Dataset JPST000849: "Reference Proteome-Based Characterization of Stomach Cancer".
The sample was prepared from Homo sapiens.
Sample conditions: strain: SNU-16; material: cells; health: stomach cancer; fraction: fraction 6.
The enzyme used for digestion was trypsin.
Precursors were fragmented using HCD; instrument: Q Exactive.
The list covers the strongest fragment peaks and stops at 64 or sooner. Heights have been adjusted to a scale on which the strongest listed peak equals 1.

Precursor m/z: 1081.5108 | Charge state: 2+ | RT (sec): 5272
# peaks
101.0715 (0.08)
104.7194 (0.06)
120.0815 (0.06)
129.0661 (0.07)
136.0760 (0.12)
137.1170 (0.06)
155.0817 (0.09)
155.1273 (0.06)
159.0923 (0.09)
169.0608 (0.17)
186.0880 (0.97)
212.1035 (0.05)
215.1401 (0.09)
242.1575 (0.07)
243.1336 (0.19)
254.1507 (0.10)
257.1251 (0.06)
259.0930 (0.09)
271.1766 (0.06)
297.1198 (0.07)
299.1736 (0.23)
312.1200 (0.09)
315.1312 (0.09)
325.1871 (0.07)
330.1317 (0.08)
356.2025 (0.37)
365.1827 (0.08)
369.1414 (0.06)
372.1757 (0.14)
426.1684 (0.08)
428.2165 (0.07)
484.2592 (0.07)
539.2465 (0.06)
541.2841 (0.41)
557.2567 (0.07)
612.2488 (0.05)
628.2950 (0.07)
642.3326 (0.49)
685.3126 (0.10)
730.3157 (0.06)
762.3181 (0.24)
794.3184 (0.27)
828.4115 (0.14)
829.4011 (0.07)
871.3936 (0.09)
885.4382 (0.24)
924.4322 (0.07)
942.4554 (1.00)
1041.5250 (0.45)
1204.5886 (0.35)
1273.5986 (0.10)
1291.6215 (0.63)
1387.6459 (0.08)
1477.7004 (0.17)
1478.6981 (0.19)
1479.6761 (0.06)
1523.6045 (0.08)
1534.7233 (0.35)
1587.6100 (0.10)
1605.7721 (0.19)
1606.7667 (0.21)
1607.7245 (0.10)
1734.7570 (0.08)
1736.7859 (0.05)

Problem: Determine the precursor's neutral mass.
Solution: The expression (m/z − 1.00728) × 2 evaluates to 2161.007 Da.

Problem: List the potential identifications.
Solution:
- GQIEEAGWSYVGGWTGQGGSK(+8) (99%)

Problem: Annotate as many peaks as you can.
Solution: 942.4554 = y10+, 186.0880 = b2+, 1291.6215 = y13+, 642.3326 = y7+, 1041.5250 = y11+, 541.2841 = y6+, 356.2025 = y4+, 1204.5886 = y12+, 1534.7233 = y15+, 885.4382 = y9+, 299.1736 = b3+, 1606.7667 = y16+ 13C, 1605.7721 = y16+, 243.1336 = internal-IE, 1478.6981 = y14+ 13C, 169.0608 = b2-NH3+, 1477.7004 = y14+, 372.1757 = internal-IEE, 828.4115 = y8+, 136.0760 = Imm-Y, 685.3126 = b7+, 1273.5986 = y13-H2O+, 159.0923 = Imm-W, 259.0930 = internal-EE, 312.1200 = internal-EEA-H2O, 215.1401 = internal-IE-CO, 871.3936 = b8+, 330.1317 = internal-EEA, 101.0715 = Imm-Q, 428.2165 = b4+, 628.2950 = b6+, 242.1575 = y2+, 557.2567 = b5+, 484.2592 = y5+, 129.0661 = internal-AG, 155.1273 = y1+, 137.1170 = y1-H2O+, 539.2465 = b5-H2O+, 271.1766 = a3+